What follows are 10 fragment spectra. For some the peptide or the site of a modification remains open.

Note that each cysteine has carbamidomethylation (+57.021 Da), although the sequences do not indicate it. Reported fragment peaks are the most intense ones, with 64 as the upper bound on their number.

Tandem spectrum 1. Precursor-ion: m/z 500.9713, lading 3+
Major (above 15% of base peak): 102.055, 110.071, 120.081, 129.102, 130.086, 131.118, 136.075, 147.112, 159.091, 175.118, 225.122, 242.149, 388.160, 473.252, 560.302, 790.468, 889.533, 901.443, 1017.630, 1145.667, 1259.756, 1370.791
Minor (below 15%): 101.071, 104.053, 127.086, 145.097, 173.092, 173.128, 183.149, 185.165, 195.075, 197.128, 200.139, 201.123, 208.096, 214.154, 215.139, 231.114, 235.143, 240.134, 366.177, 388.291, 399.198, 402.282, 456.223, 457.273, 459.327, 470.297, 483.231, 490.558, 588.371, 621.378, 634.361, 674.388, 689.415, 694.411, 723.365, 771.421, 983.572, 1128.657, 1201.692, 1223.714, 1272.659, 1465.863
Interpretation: LQLEKVTTEAKLK
Chance of being right: 99%
Elemental formula: C67H121N17O21
Matched intensity: 47%
Bonds covered: 10 of 12
Order not fixed by the main ion series: L3-E4, K11-L12
Identified fragments:
y1-H2O+: 129.102
y11+: 1259.756
y12-NH3+: 1370.791
y1+: 147.112
y9+: 1017.630
y8+: 889.533
b2+: 242.149
y7+: 790.468
imm. E: 102.055
y1-NH3+: 130.086
b2-NH3+: 225.122
y10-H2O+: 1128.657
y4+: 459.327
internal LEKV: 470.297
imm. Q: 101.071
y5+: 588.371
y12++: 694.411
y6+: 689.415
y11-H2O++: 621.378
b8++: 457.273
a2+: 214.154
y3+: 388.291

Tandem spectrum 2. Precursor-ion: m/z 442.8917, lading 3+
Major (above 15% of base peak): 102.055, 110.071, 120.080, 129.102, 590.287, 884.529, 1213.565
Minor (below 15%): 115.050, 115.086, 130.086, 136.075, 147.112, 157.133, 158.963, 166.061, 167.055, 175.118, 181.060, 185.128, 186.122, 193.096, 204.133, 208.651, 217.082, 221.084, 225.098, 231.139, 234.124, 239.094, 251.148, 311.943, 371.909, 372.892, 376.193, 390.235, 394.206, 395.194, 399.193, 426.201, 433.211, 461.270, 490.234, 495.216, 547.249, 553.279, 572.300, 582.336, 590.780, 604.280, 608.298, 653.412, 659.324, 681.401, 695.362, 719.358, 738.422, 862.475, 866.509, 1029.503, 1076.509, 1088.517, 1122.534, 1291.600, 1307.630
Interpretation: LHDELEEAKDK
Chance of being right: 99%
Elemental formula: C56H91N15O22
Matched intensity: 35%
Bonds covered: 7 of 10
Order not fixed by the main ion series: D3-E4, K9-D10
Identified fragments:
y1-H2O+: 129.102
y10+: 1213.565
b5-H2O+: 590.287
imm. H: 110.071
imm. E: 102.055
y1+: 147.112
b4+: 495.216
b5+: 608.298
y1-NH3+: 130.086
y4+: 461.270
b10++: 590.780
b2+: 251.148
y9+: 1076.509
y5-H2O+: 572.300
y6+: 719.358
y3+: 390.235
y4++: 231.139

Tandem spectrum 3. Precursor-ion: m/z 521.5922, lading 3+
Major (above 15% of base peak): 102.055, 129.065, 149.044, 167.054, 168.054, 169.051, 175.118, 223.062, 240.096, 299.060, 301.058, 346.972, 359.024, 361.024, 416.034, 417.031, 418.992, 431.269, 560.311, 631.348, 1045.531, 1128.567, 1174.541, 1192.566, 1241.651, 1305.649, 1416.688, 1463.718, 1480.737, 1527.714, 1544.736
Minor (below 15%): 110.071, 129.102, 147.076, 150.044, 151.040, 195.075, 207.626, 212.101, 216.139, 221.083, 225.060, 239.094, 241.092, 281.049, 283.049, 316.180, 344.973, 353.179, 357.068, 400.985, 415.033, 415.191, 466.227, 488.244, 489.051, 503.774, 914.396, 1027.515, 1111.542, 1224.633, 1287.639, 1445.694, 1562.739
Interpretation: EQLM[Oxidation]REEAEQKR
Chance of being right: 99%
Elemental formula: C62H107N21O24S
Matched intensity: 34%
Bonds covered: 7 of 11
Order not fixed by the main ion series: E1-Q2, R5-E7, Q10-K11
Identified fragments:
y10-CH4SO+: 1241.651
y10+: 1305.649
y8+: 1045.531
y9+: 1192.566
y9-CH4SO+: 1128.567
y4+: 560.311
b2-H2O+: 240.096
y5+: 631.348
a1+: 102.055
y1+: 175.118
y3+: 431.269
y11-NH3+: 1416.688
parent+: 1562.739
b7-H2O+: 914.396
b3-H2O+: 353.179
y8-H2O+: 1027.515
y10-H2O+: 1287.639
y3-NH3++: 207.626
internal REE: 415.191
y5++: 316.180
y3++: 216.139

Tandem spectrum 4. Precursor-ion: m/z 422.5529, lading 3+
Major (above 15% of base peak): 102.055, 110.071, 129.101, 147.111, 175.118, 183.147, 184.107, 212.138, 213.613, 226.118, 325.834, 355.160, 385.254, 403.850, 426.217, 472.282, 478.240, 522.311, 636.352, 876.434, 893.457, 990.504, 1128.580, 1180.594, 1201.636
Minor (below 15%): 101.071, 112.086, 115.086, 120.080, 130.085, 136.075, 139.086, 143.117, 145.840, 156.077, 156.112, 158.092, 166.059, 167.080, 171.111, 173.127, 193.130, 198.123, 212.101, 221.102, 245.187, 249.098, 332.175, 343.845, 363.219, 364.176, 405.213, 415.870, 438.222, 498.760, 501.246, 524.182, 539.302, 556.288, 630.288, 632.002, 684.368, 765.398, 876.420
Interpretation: M[Oxidation]KPQEPIHNR
Chance of being right: 99%
Elemental formula: C53H88N18O16S
Matched intensity: 45%
Bonds covered: 7 of 9
Order not fixed by the main ion series: M1-K2, H8-N9
Identified fragments:
imm. H: 110.071
y8+: 990.504
y5+: 636.352
y3+: 426.217
y1+: 175.118
b2-CH4SO+: 212.138
y3++: 213.613
internal PQE: 355.160
imm. E: 102.055
y7+: 893.457
y7-NH3+: 876.434
y4+: 539.302
imm. Q: 101.071
y7-H2O++: 438.222
b6++: 364.176
imm. R-NH3: 112.086
y6+: 765.398
b4+: 501.246
b5+: 630.288
y1-NH3+: 158.092

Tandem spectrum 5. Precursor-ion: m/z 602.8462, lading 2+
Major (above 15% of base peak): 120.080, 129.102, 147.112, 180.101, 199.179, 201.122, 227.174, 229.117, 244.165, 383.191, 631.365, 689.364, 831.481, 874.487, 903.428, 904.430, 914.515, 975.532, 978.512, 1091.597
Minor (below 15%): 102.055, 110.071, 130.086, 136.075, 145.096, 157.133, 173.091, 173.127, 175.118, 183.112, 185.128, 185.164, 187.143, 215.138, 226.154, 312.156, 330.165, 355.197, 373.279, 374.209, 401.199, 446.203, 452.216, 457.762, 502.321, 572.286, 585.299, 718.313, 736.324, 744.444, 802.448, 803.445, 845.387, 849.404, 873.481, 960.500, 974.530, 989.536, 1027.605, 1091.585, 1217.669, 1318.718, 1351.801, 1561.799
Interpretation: LLM[Oxidation]SLEELIK
Chance of being right: 99%
Elemental formula: C54H97N11O17S
Matched intensity: 47%
Bonds covered: 8 of 9
Order not fixed by the main ion series: none
Identified fragments:
y8+: 978.512
a2+: 199.179
y7+: 831.481
y8-CH4SO+: 914.515
y1+: 147.112
b2+: 227.174
y1-H2O+: 129.102
y5+: 631.365
y9+: 1091.597
y1-NH3+: 130.086
y8-H2O+: 960.500
y4+: 502.321
b3+: 374.209
imm. E: 102.055
y9-CH4SO+: 1027.605
internal SLE-H2O: 312.156
y6+: 744.444
y3+: 373.279
internal SLE: 330.165

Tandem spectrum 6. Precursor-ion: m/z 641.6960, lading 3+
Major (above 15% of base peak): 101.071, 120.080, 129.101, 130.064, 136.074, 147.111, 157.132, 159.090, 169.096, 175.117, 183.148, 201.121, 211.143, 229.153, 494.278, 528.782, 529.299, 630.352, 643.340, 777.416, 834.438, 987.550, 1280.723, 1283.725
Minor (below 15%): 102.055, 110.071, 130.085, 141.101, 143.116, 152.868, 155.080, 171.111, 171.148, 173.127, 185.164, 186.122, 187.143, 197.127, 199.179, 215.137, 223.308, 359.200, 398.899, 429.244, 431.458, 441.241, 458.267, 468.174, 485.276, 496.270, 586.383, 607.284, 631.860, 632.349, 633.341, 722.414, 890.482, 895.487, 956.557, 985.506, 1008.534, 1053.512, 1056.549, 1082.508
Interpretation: VDPALFPPVPLFTAVPSR
Chance of being right: 99%
Elemental formula: C93H143N21O23
Matched intensity: 39%
Bonds covered: 9 of 17
Order not fixed by the main ion series: V1-L5, P7-V9, P10-L11, P16-S17
Identified fragments:
y12+: 1280.723
y9+: 987.550
imm. F: 120.080
b6+: 643.340
y5+: 529.299
y6+: 630.352
y1+: 175.117
y9++: 494.278
y7+: 777.416
y4+: 458.267
y4-NH3+: 441.241
y3+: 359.200
y12-NH3++: 632.349
y12-H2O++: 631.860
internal PALF: 429.244
b5+: 496.270
y9-H2O++: 485.276

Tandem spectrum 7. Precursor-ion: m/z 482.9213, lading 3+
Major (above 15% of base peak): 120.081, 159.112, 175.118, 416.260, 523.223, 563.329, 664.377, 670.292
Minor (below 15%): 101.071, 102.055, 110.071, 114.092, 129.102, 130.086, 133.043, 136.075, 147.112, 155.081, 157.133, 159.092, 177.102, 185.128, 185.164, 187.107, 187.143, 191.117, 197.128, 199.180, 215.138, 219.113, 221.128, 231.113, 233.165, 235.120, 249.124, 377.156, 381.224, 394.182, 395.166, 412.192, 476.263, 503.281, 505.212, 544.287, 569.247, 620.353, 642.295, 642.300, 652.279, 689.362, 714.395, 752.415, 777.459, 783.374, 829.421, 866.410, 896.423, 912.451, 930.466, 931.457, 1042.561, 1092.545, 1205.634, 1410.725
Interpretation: EHQQFITFLQR
Chance of being right: 99%
Elemental formula: C66H99N19O18
Matched intensity: 59%
Bonds covered: 7 of 10
Order not fixed by the main ion series: E1-Q3, L9-Q10
Identified fragments:
imm. F: 120.081
y5+: 664.377
y4+: 563.329
y3+: 416.260
b4+: 523.223
b5+: 670.292
y1+: 175.118
b4-H2O+: 505.212
imm. H: 110.071
internal TF-CO: 221.128
b5-H2O+: 652.279
b3+: 395.166
internal IT: 215.138
a1+: 102.055
internal IT-CO: 187.143
b7-H2O+: 866.410
b3-H2O+: 377.156
y6+: 777.459
a5+: 642.295
internal TF-H2O: 231.113
internal TF: 249.124
imm. Q: 101.071
internal HQQ: 394.182
internal IT-H2O: 197.128
b6+: 783.374

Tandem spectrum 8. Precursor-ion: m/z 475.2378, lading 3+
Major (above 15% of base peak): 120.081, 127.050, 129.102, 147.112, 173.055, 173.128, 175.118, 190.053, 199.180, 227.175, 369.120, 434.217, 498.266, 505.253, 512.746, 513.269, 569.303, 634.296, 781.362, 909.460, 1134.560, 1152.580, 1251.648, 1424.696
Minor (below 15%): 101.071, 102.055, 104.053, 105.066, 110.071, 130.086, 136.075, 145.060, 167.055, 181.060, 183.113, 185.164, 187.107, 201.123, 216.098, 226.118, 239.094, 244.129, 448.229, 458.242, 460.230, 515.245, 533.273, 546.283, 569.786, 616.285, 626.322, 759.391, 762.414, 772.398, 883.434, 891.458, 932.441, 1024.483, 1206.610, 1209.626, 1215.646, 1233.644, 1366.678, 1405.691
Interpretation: GDVKDKFEAMQR
Chance of being right: 99%
Elemental formula: C60H98N18O20S
Matched intensity: 47%
Bonds covered: 10 of 11
Order not fixed by the main ion series: M10-Q11
Identified fragments:
y9+: 1152.580
y4+: 505.253
y10+: 1251.648
y5+: 634.296
imm. F: 120.081
y3+: 434.217
y1+: 175.118
y7+: 909.460
y6+: 781.362
y9-H2O+: 1134.560
y8++: 512.746
b2+: 173.055
y8+: 1024.483
b7-H2O+: 772.398
a2+: 145.060
y11+: 1366.678
y10++: 626.322
b5+: 515.245
imm. Q: 101.071
imm. E: 102.055
imm. M: 104.053
b8++: 460.230
y5-H2O+: 616.285
y10-H2O+: 1233.644
a3+: 244.129

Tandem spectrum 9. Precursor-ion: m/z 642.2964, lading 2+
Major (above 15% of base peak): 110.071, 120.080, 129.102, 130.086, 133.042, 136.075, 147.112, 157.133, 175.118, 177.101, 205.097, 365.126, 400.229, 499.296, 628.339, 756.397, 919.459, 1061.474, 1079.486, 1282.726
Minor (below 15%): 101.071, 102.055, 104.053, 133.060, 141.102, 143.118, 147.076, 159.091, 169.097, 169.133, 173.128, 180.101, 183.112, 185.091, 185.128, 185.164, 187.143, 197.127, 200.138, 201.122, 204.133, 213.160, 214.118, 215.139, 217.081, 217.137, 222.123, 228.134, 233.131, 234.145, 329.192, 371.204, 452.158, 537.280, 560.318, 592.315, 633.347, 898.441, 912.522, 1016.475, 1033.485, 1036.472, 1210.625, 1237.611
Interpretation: GFCYQEVAGPR
Chance of being right: 99%
Elemental formula: C56H82N16O17S
Matched intensity: 55%
Bonds covered: 8 of 10
Order not fixed by the main ion series: G1-F2, G9-P10
Identified fragments:
y8+: 919.459
imm. C(cam): 133.042
y9+: 1079.486
imm. F: 120.080
y6+: 628.339
a2+: 177.101
y4+: 400.229
y7+: 756.397
imm. Y: 136.075
y1+: 175.118
y5+: 499.296
b3+: 365.126
b2+: 205.097
y9-H2O+: 1061.474
imm. Q: 101.071
imm. E: 102.055
y3+: 329.192
internal CYQ: 452.158
internal VAG: 228.134

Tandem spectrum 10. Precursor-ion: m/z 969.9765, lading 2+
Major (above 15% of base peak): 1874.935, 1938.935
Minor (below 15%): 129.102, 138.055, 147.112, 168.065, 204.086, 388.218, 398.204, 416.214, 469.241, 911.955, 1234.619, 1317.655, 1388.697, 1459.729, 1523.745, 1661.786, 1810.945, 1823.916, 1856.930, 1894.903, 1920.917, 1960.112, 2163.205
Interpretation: SGTGIAAM[Oxidation]SVM[Oxidation]RPEQIMK
Chance of being right: 55%
Identified fragments:
parent+: 1938.935
y13-CH4SO+: 1459.729
y10+: 1234.619
y1-H2O+: 129.102
a5+: 388.218
y11-CH4SO+: 1317.655
y1+: 147.112
b16+: 1661.786
y12-CH4SO+: 1388.697
b5-H2O+: 398.204
b6-H2O+: 469.241
b5+: 416.214
y13+: 1523.745

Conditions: This sample is of Homo sapiens origin. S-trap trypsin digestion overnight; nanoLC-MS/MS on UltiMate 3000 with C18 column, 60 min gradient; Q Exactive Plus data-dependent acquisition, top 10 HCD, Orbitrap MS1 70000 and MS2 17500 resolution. Protease used: trypsin. Fragments with a clear isotope pattern were recalculated as singly charged ions.